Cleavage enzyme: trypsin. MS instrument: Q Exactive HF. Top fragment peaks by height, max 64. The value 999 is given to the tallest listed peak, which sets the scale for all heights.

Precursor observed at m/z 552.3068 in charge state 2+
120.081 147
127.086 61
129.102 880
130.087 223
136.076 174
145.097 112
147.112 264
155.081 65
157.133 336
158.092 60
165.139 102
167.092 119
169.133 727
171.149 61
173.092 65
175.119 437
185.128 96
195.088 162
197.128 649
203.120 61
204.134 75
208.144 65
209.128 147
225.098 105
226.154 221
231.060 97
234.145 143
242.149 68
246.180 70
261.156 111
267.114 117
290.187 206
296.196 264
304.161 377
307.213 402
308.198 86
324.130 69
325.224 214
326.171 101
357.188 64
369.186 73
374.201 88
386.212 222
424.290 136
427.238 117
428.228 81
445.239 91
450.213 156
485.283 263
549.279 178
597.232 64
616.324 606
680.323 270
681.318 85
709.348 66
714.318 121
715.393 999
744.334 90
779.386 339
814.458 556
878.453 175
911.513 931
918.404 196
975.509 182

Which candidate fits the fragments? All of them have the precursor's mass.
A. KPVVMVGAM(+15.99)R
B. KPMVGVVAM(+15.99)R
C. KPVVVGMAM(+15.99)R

KPVVMVGAM(+15.99)R, choice A. b and y ions matched in the spectrum: 10 for A, 4 for B and 8 for C.

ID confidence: very strong, 99%
Annotation:
  158.092 y(1)-NH3+
  175.119 y(1)+
  208.144 b(2)-H2O+
  209.128 b(2)-NH3+
  226.154 b(2)+
  296.196 PVV internal
  307.213 b(3)-H2O+
  308.198 b(3)-NH3+
  325.224 b(3)+
  386.212 y(4)-CH4SO+
  424.290 b(4)+
  427.238 PVVM internal
  450.213 y(4)+
  485.283 y(5)-CH4SO+
  549.279 y(5)+
  616.324 y(6)-CH4SO+
  680.323 y(6)+
  715.393 y(7)-CH4SO+
  779.386 y(7)+
  814.458 y(8)-CH4SO+
  878.453 y(8)+
  911.513 y(9)-CH4SO+
  975.509 y(9)+